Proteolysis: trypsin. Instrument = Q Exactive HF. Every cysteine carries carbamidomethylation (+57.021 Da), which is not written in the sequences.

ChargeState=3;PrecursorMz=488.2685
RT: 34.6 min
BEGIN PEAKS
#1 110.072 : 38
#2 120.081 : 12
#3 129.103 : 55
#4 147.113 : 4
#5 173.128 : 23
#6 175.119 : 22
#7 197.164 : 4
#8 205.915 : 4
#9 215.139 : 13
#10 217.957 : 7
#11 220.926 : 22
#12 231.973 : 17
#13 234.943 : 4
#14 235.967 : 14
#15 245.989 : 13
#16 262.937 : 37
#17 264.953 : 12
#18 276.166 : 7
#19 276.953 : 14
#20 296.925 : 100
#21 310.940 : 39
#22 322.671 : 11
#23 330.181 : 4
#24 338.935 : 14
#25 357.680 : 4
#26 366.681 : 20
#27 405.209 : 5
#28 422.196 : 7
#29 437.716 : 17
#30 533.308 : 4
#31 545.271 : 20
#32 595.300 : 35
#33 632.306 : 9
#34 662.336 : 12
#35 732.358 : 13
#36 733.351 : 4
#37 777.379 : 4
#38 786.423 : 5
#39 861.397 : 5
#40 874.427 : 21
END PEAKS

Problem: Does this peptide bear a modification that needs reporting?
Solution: No, none.

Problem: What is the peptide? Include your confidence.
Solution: KIFSIPDEKETR
Probability: 99%

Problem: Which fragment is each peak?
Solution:
- 120.08: immonium F
- 175.12: y1
- 276.17: y2
- 322.67: y5-18^2+
- 405.21: y3
- 437.72: y7^2+
- 533.31: y4
- 777.38: y6
- 874.43: y7

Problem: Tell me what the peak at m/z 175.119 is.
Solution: m/z 175.119 is labelled y1, which refers to the last residue (R), charge 1+.